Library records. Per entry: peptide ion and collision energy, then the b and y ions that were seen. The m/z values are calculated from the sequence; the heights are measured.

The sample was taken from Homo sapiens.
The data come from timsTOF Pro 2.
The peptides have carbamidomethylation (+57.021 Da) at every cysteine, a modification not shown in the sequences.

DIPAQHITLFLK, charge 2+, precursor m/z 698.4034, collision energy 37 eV
(1249.694,53%) (b11)
(1167.688,66%) (y10)
(1136.610,100%) (b10)
(999.599,42%) (y8)
(871.540,36%) (y7)
(775.410,70%) (b7)
(734.481,72%) (y6)
(525.267,60%) (b5)
(407.265,94%) (y3)

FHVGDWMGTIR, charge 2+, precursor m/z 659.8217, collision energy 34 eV
(1034.509,36%) (y9)
(935.440,56%) (y8)
(878.419,54%) (y7)
(763.392,58%) (y6)
(556.251,71%) (b5)
(384.203,72%) (b3)
(285.135,100%) (b2)

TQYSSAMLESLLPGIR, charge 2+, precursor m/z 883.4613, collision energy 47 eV
(1664.868,15%) (y15)
(1536.809,26%) (y14)
(1373.746,29%) (y13)
(1286.714,10%) (y12)
(1211.561,19%) (b11)
(1199.682,14%) (y11)
(1128.645,50%) (y10)
(1098.477,28%) (b10)
(1011.445,36%) (b9)
(997.604,56%) (y9)
(884.520,67%) (y8)
(882.403,14%) (b8)
(769.319,69%) (b7)
(755.477,47%) (y7)
(668.445,59%) (y6)
(638.278,20%) (b6)
(567.241,23%) (b5)
(555.361,32%) (y5)
(480.209,37%) (b4)
(442.277,100%) (y4)
(393.177,50%) (b3)
(345.224,24%) (y3)
(288.203,17%) (y2)
(230.114,24%) (b2)

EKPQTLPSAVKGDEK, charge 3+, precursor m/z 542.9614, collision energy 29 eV
(1144.621,41%) (y11)
(1043.573,45%) (y10)
(952.510,71%) (b9)
(930.489,93%) (y9)
(833.436,62%) (y8)
(794.441,44%) (b7)
(749.417,100%) (y14²⁺)
(746.404,43%) (y7)
(697.388,57%) (b6)
(685.370,86%) (y13²⁺)
(676.364,50%) (b13²⁺)
(483.256,68%) (b4)
(465.748,98%) (y9²⁺)
(448.204,60%) (y4)
(276.155,67%) (y2)

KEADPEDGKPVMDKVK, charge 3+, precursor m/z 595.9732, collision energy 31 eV
(1297.609,34%) (b12)
(1116.608,69%) (y10)
(1001.581,75%) (y9)
(970.448,90%) (b9)
(829.409,74%) (y15²⁺)
(816.465,61%) (y7)
(785.331,88%) (b7)
(770.869,49%) (b14²⁺)
(764.887,87%) (y14²⁺)
(719.412,25%) (y6)
(706.822,31%) (b13²⁺)
(671.855,6%) (y12²⁺)
(620.344,46%) (y5)
(501.294,80%) (y9²⁺)
(489.303,100%) (y4)
(444.209,94%) (b4)

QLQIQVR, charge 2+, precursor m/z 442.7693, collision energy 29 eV
(756.473,18%) (y6)
(643.389,43%) (y5)
(515.330,57%) (y4)
(402.246,38%) (y3)
(370.208,100%) (b3)

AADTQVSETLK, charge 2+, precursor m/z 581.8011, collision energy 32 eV
(1020.521,54%) (y9)
(1016.490,44%) (b10)
(905.494,71%) (y8)
(804.446,48%) (y7)
(676.388,100%) (y6)
(586.283,72%) (b6)
(577.319,55%) (y5)
(490.287,65%) (y4)
(361.245,49%) (y3)
(359.156,81%) (b4)
(258.108,53%) (b3)

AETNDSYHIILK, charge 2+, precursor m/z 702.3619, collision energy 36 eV
(1257.611,45%) (b11)
(1203.637,29%) (y10)
(1144.527,20%) (b10)
(1102.589,62%) (y9)
(1031.443,25%) (b9)
(988.546,51%) (y8)
(918.359,31%) (b8)
(873.519,54%) (y7)
(786.487,43%) (y6)
(623.424,65%) (y5)
(618.237,90%) (b6)
(531.205,100%) (b5)
(486.365,79%) (y4)
(373.281,74%) (y3)
(302.135,86%) (b3)